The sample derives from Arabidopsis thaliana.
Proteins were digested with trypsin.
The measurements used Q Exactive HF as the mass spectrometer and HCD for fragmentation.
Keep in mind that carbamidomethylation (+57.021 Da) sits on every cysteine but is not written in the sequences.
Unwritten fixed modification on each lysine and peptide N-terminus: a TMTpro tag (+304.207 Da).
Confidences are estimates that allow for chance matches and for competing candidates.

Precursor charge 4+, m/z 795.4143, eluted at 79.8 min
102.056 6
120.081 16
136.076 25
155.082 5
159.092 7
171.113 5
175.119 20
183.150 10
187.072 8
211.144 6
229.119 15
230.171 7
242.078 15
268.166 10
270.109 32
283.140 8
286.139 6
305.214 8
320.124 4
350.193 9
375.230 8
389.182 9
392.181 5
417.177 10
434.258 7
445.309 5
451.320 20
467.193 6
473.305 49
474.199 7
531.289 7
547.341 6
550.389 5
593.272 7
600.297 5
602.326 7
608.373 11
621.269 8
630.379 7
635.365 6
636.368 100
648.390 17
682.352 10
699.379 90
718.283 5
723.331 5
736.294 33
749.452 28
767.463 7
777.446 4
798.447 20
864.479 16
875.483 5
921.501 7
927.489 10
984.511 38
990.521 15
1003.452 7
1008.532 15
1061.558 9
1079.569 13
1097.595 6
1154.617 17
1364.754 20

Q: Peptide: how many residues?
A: Its length is 28 residues.

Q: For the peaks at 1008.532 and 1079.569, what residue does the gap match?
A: Observed 71.037, residue mass 71.037, matched to alanine (A).

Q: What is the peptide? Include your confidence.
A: PAYLDGSAPGDFGFDPLGLGEVPANLER (90%)

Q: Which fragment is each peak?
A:
ion	m/z
imm(E)	102.056
imm(F)	120.081
imm(Y)	136.076
int(PG)	155.082
int(LG)	171.113
y1	175.119
int(PL-28)	183.150
int(GE)	187.072
int(PL)	211.144
int(LD)	229.119
int(PLG)	268.166
int(PGD)	270.109
int(PAN)	283.140
int(LDG)	286.139
cleaved tag	305.214
int(GDF)	320.124
y6(2+)	350.193
int(YLD)	392.181
int(PGDF)	417.177
a2	445.309
int(DFGF)	467.193
b2	473.305
int(PGDFG)	474.199
y4	531.289
y5	602.326
a3	608.373
int(PGDFGF)	621.269
b3	636.368
y6-17	682.352
y6	699.379
b4	749.452
y7	798.447
b5	864.479
b6	921.501
y8	927.489
y9	984.511
b7-18	990.521
b7	1008.532
b8-18	1061.558
b8	1079.569
y10	1097.595
y11	1154.617
y13	1364.754

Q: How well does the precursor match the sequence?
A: With a calculated m/z of 795.4059, the error comes to +10.6 ppm.